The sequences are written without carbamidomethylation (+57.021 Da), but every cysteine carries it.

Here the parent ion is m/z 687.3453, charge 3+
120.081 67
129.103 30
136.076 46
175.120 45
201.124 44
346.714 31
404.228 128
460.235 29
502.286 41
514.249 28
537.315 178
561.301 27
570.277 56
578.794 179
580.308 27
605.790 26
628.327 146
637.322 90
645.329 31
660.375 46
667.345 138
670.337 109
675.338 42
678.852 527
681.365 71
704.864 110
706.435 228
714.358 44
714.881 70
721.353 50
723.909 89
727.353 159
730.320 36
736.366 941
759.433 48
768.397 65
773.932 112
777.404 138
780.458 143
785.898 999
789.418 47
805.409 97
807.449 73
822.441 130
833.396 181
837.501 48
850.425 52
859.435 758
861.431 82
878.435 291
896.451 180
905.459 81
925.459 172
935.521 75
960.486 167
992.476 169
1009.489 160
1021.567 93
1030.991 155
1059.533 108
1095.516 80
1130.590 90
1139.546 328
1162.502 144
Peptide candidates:
#1 PNMFVDTVFSDDRYVVR | 0.90
Modified residues: none
Calculated mass: 2058.9833 Da
Precursor mass error: +14.9 ppm
From protein: CRAL-TRIO domain-containing protein C3H8.02 (BN1205_060220, B9PVW9)
Position in protein: 114-130
Organism: Toxoplasma gondii
Cleavage: one end was not made by the enzyme
Assignments:
| m/z | ion |
|---|---|
| 120.081 | imm F |
| 136.076 | imm Y |
| 175.120 | y1 |
| 201.124 | int(TV) |
| 346.714 | y5²⁺ |
| 404.228 | y6²⁺ |
| 570.277 | y9-NH3²⁺ |
| 578.794 | y9²⁺ |
| 628.327 | y10²⁺ |
| 670.337 | y11-NH3²⁺ |
| 678.852 | y11²⁺ |
| 727.353 | y12-H2O²⁺ |
| 736.366 | y12²⁺ |
| 785.898 | y13²⁺ |
| 807.449 | y6 |
| 850.425 | y14-H2O²⁺ |
| 859.435 | y14²⁺ |
| 905.459 | y7-NH3 |
| 992.476 | y8-NH3 |
| 1139.546 | y9-NH3 |

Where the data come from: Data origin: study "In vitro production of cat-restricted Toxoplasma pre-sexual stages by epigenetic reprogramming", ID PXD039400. Organisms in this study: Homo sapiens and Toxoplasma gondii RH. Sample conditions: strain: RH AP2XII-1 mAID / AP2XI-2 mAID; material: infected human foreskin fibroblast cells; genotype: AP2XII-1 and AP2XI-2 conditional double knockdown (auxin-inducible degron); treatment: indole-3-acetic acid (AP2 depletion); time: 48 h; medium: DMEM with 10% fetal bovine serum. The proteins were cleaved with trypsin. Note that the instrument was Q Exactive HF.